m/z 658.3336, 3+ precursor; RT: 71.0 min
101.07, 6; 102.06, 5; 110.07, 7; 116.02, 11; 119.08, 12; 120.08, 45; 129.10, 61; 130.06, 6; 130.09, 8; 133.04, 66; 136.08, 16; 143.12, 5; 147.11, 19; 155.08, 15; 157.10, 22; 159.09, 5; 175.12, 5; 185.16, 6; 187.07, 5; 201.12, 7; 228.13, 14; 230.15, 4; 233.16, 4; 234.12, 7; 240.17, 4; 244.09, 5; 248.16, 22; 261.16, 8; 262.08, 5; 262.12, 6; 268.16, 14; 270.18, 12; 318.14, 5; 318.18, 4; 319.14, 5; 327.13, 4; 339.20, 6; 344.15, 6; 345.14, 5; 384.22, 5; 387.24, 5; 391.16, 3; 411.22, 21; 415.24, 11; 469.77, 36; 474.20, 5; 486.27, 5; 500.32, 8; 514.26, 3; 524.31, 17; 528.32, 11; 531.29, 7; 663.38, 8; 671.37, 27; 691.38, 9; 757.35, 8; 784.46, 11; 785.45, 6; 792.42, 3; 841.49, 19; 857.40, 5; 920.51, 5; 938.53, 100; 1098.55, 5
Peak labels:
| m/z | ion |
|---|---|
| 102.06 | E immonium |
| 120.08 | F immonium |
| 129.10 | a2 |
| 130.09 | y1-NH3 |
| 133.04 | C(cam) immonium |
| 136.08 | Y immonium |
| 147.11 | y1 |
| 155.08 | PG internal |
| 157.10 | b2 |
| 187.07 | GE internal |
| 228.13 | LN internal |
| 230.15 | y2-H2O |
| 233.16 | LF-CO internal |
| 234.12 | NF-CO internal |
| 244.09 | GGE internal |
| 248.16 | y2 |
| 261.16 | LF internal |
| 262.08 | TC[+57.0215] internal |
| 262.12 | NF internal |
| 268.16 | PGL internal |
| 270.18 | b3 |
| 318.18 | GLF internal |
| 319.14 | NFG internal |
| 345.14 | GGET internal |
| 384.22 | b4 |
| 391.16 | FGGE internal |
| 411.22 | y3 |
| 469.77 | y8^2+ |
| 514.26 | b5-NH3 |
| 524.31 | y4 |
| 528.32 | PGLFL internal |
| 531.29 | b5 |
| 671.37 | y5 |
| 691.38 | PGLFLY internal |
| 757.35 | b8-NH3 |
| 784.46 | y6 |
| 841.49 | y7 |
| 857.40 | b9-H2O |
| 920.51 | y8-H2O |
| 938.53 | y8 |
| 1098.55 | y9 |
Peptide candidates:
* GVLNFGGETC[+57.0215]PGLFLYTK, confident, 99%
Molecular formula: C91H137N21O26S
Calculated monoisotopic mass: 1971.9764 Da
Backbone bonds with an ion: 13 of 17
Measured neutral mass: 1971.979 Da

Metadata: The sample originates from Homo sapiens. Sample details: material: ejaculated spermatozoa. The digest was prepared with trypsin. The fragmentation method was HCD.